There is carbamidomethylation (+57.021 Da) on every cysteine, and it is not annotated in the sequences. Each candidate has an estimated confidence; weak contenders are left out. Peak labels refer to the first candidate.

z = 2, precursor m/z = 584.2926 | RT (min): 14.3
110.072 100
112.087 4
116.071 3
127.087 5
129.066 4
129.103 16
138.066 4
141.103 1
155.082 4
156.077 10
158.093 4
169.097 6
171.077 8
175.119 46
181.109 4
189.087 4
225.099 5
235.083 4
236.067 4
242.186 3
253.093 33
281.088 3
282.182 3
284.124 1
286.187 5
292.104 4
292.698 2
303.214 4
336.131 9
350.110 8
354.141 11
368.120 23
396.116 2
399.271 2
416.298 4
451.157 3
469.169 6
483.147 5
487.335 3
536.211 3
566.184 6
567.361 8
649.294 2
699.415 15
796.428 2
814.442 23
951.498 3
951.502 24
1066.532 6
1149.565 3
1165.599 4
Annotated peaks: y1 at 175.119 | y2 at 303.214 | y3 at 416.298 | y4 at 487.335 | y5++ at 292.698 | y6 at 699.415 | y7 at 814.442 | y8 at 951.502 | y9 at 1066.532 | b3 at 354.141 | b4 at 469.169 | y1-NH3 at 158.093 | y2-NH3 at 286.187 | y3-NH3 at 399.271 | y5-NH3 at 567.361 | y7-H2O at 796.428 | b3-H2O at 336.131 | b4-H2O at 451.157 | b5-H2O at 566.184 | a2 at 189.087 | internal PA-CO at 141.103 | internal PA at 169.097 | internal DH-CO at 225.099 | internal LK at 242.186 | internal DH at 253.093 | internal PAL at 282.182 | internal DPA at 284.124 | internal DHD at 368.120 | internal DHDD at 483.147 | immonium H at 110.072 | immonium R-NH3 at 112.087
Match: TDHDDPALKR, probability 99%
PTMs: none
Source protein: Cartilage intermediate layer protein 2 (CILP2, F7CCP9)
Protein positions: 848-857
Taxon: Equus caballus
Stretches of unproven order: none

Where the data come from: The sample is from Equus caballus. Recorded for this sample: material: superficial digital flexor tendon fascicles; time: 1-2 years. The digestion used trypsin. Which instrument? Q Exactive.